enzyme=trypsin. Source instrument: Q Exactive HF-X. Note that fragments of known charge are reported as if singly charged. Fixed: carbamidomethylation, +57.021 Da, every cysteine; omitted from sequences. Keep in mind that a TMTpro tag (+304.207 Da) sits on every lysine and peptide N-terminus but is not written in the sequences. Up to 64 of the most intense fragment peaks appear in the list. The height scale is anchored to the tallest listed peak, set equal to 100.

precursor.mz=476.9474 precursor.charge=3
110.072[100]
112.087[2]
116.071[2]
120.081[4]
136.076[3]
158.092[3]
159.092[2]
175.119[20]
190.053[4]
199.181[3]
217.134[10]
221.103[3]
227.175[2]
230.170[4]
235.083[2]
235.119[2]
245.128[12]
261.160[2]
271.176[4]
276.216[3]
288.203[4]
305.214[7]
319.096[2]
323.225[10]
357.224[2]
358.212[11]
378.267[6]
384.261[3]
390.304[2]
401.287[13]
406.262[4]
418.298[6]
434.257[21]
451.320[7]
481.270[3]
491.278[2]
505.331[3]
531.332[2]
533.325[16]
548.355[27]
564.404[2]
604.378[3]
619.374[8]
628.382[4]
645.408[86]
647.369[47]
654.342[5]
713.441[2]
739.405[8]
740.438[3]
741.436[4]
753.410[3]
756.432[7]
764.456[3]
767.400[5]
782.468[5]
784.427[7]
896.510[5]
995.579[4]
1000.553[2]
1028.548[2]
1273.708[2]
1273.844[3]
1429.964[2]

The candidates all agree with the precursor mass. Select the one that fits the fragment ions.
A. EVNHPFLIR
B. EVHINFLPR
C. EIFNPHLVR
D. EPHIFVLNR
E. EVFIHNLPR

A
Matched ions (b and y): 13 for A, 5 for B, 3 for C, 3 for D and 5 for E.

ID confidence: 99%
Assigned peaks: 175.119 y1; 288.203 y2; 401.287 y3; 548.355 y4; 645.408 y5; 782.468 y6; 896.510 y7; 995.579 y8; 434.257 b1; 533.325 b2; 647.369 b3; 784.427 b4; 1028.548 b6; 158.092 y1-NH3; 271.176 y2-NH3; 384.261 y3-NH3; 531.332 y4-NH3; 628.382 y5-NH3; 767.400 b4-NH3; 406.262 a1; 505.331 a2; 619.374 a3; 756.432 a4; 1000.553 a6; 199.181 int. LI-CO; 217.134 int. PF-CO; 227.175 int. LI; 235.119 int. HP; 245.128 int. PF; 261.160 int. FL; 358.212 int. PFL; 110.072 imm. H; 112.087 imm. R-NH3; 120.081 imm. F; 305.214 cleaved tag